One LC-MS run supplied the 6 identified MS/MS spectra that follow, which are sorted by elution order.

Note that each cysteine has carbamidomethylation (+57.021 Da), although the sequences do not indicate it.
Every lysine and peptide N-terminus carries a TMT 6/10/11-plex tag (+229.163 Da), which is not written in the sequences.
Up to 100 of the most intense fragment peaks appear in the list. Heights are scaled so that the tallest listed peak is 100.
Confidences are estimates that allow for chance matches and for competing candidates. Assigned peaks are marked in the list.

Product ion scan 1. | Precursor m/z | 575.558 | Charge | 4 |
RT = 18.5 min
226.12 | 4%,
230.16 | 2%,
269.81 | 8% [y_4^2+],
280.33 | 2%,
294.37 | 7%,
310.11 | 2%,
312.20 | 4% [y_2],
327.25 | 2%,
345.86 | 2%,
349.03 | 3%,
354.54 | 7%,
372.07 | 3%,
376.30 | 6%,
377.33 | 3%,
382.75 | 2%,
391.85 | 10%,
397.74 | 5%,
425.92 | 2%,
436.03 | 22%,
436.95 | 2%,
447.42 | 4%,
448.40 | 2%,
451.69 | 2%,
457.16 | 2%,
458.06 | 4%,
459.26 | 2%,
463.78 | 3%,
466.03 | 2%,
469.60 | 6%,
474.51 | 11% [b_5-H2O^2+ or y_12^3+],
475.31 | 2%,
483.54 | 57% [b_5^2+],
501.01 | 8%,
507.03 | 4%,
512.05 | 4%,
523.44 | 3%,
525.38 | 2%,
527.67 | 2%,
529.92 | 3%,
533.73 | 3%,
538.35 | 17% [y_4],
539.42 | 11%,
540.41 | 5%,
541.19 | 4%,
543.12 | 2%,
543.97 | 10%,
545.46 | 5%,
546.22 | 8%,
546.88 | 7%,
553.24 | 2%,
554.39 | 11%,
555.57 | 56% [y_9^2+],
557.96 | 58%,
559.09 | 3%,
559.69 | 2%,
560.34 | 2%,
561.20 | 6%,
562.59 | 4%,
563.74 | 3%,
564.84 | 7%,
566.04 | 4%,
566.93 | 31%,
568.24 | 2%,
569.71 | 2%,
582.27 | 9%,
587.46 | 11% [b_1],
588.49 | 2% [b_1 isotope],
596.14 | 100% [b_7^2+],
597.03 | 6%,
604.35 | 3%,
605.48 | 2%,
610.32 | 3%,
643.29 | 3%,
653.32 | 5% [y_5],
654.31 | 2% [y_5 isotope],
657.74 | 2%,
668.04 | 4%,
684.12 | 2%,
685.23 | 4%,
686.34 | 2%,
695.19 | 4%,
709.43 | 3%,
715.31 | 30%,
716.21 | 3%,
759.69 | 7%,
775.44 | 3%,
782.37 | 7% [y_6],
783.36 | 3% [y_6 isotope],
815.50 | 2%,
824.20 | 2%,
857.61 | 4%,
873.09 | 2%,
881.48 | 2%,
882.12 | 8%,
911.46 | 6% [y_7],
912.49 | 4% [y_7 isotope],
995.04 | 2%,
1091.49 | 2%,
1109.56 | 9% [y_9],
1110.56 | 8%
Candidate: KPPPSPQPTEEDPEHR
Reliability: confident, 99%
Formula: C95[13C]8H161N25[15N]2O32; Theoretical neutral mass: 2298.2010 Da; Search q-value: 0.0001; Protein: Protein OS-9 (OS9, Q13438)

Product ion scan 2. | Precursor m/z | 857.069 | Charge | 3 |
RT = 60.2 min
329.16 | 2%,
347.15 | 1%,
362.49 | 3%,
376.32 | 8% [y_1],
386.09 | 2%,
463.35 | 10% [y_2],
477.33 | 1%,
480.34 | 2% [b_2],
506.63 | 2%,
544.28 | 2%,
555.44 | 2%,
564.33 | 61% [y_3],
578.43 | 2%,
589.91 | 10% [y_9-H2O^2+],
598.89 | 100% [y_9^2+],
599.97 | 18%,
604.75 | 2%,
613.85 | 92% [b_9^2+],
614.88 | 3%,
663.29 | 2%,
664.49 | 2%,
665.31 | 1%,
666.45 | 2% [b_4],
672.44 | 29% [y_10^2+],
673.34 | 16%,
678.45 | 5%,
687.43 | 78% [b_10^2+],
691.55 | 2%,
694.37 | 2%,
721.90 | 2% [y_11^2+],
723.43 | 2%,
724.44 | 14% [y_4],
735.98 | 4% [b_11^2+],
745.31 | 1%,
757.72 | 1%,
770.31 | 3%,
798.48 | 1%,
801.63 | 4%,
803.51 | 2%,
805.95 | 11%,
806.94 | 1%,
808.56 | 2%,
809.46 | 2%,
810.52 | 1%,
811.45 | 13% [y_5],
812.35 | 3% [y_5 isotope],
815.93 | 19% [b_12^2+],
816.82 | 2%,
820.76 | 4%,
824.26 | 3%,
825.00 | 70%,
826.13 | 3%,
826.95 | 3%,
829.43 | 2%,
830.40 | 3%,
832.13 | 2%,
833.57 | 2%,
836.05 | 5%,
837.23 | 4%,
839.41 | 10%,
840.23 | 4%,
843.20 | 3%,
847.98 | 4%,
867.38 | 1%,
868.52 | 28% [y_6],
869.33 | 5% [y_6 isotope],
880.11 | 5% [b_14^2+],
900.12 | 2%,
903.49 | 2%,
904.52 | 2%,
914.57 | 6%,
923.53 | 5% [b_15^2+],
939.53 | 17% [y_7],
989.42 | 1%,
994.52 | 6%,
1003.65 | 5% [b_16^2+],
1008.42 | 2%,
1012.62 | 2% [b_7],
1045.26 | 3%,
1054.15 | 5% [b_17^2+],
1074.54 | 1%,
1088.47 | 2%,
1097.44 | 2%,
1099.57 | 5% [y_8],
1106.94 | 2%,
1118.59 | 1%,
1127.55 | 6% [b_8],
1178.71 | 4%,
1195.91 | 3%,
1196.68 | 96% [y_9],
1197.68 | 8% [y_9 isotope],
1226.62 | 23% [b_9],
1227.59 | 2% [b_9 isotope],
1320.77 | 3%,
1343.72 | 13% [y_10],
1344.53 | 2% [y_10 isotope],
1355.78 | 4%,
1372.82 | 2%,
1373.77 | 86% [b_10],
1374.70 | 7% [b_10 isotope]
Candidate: LHGEGCEDVFPCAGSCTSK
Reliability: confident, 99%
Formula: C101[13C]8H171N27[15N]2O36S3; Theoretical neutral mass: 2568.1813 Da; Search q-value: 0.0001; Protein: Inositol polyphosphate-4-phosphatase type I A (INPP4A, Q96PE3)

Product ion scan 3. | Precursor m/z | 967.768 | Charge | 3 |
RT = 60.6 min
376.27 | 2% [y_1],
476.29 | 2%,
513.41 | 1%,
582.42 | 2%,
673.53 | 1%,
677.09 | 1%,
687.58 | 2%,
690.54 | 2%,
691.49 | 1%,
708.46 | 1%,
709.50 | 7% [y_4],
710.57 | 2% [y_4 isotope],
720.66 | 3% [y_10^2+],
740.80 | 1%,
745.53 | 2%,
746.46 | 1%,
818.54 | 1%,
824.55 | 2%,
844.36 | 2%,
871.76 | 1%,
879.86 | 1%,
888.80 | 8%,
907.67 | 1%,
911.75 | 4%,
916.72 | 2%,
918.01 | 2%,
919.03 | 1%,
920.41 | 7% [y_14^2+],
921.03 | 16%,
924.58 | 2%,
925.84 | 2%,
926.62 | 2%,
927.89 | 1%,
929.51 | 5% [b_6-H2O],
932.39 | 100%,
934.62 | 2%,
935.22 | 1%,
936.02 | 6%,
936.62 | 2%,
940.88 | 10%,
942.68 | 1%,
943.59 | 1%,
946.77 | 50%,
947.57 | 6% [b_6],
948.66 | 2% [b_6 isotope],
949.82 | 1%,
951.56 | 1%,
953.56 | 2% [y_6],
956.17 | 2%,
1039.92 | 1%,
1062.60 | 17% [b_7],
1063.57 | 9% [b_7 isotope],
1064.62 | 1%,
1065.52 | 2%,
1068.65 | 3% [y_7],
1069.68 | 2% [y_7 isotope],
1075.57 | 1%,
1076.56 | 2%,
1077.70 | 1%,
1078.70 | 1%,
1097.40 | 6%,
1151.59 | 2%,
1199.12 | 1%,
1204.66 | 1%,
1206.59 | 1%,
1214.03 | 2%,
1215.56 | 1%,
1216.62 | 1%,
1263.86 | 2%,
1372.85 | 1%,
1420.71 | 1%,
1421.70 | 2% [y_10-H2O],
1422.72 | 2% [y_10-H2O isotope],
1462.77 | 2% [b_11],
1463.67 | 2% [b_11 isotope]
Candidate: MDTIQEDPSTDSHM[Oxidation]DEDGFEK
Reliability: confident, 99%
Formula: C114[13C]8H187N27[15N]2O48S2; Theoretical neutral mass: 2900.2734 Da; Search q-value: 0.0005; Protein: Disintegrin and metalloproteinase domain-containing protein 17 (ADAM17, P78536)

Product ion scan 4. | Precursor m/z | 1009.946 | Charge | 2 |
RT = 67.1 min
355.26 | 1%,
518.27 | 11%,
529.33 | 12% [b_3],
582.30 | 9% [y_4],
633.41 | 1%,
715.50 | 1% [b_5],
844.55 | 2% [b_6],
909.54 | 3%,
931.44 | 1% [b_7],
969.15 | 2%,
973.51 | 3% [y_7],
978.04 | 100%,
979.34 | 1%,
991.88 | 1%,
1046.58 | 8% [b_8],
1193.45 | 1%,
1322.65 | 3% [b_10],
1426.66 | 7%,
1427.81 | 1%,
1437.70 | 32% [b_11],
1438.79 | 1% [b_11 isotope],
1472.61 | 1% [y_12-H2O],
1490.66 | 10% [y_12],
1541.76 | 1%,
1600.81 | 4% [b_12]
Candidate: ALDGEESDFEDYPM[Oxidation]R
Reliability: confident, 99%
Formula: C83[13C]4H128N19[15N]O33S; Theoretical neutral mass: 2017.8778 Da; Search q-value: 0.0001; Protein: Spindle and kinetochore-associated protein 3 (SKA3, Q8IX90)

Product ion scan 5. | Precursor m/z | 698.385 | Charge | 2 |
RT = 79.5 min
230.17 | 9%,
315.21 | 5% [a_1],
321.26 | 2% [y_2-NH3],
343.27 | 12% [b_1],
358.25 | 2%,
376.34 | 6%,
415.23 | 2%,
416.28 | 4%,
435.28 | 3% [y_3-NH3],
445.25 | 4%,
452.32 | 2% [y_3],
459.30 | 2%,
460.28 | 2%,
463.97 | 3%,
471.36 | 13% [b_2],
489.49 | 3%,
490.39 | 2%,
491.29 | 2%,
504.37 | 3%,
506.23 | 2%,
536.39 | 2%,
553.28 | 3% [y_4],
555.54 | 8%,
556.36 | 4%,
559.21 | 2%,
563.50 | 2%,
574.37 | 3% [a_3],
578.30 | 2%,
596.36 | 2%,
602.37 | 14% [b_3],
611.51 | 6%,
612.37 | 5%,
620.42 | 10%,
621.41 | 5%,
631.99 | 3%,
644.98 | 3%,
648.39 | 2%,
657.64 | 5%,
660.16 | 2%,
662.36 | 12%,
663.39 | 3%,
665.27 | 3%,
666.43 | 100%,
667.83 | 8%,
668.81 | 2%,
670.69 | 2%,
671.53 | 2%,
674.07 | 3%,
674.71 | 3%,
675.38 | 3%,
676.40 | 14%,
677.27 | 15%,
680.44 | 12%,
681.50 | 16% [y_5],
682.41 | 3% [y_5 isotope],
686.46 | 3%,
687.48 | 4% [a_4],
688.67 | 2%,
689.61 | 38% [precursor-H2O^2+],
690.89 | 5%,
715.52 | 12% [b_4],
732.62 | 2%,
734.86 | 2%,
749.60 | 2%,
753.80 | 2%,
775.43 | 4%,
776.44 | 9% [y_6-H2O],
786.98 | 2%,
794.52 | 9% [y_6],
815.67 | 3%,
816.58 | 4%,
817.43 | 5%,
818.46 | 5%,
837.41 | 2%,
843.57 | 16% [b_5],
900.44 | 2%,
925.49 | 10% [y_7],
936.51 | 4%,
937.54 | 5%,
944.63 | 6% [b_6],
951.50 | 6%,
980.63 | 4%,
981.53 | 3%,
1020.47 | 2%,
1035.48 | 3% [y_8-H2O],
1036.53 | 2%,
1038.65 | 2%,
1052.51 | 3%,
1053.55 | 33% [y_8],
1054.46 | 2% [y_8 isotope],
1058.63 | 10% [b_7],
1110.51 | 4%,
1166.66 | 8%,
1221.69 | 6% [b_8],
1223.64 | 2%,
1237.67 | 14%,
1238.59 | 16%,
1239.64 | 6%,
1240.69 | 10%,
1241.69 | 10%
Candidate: LQMLQTNYR
Reliability: confident, 99%
Formula: C58[13C]4H103N16[15N]O17S; Theoretical neutral mass: 1394.7543 Da; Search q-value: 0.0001; Protein: Centlein (CNTLN, Q9NXG0)

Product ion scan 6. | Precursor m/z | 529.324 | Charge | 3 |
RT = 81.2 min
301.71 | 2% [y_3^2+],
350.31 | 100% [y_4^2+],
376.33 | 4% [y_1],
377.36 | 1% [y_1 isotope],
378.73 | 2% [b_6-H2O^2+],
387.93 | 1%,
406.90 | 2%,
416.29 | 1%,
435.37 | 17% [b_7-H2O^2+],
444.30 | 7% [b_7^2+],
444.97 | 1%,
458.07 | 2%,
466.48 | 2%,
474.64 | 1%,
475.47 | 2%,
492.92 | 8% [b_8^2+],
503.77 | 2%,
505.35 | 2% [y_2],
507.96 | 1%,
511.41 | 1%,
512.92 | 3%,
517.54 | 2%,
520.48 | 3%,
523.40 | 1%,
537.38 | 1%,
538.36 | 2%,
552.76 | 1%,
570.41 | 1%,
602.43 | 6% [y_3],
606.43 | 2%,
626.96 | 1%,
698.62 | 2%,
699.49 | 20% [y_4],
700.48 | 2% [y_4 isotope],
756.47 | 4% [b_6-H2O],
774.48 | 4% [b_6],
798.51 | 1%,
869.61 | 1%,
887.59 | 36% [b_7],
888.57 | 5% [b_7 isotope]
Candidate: VLTSGSLPPEK
Reliability: confident, 99%
Formula: C66[13C]8H126N14[15N]2O21; Theoretical neutral mass: 1584.9493 Da; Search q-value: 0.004; Protein: Cleavage stimulation factor subunit 3 (CSTF3, Q12996)

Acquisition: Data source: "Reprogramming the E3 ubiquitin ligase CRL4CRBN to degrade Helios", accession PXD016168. The sample analysed here came from Homo sapiens. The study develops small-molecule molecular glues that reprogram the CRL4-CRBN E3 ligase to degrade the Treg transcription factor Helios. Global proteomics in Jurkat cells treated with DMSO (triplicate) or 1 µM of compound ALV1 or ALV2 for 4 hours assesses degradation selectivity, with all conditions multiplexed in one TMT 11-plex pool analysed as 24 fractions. The sample: run type: fraction series; strain: Jurkat; material: cells; health: T-cell acute lymphoblastic leukemia cell line; time: 4 hours; tmt channels: vehicle (DMSO) x3, ALV1 1 µM, ALV2 1 µM; fraction: 11. The proteins underwent trypsin digestion. Instrument = Orbitrap Fusion Lumos; fragmentation = CID. Fragments were measured at unit resolution, so match them within 0.5 m/z.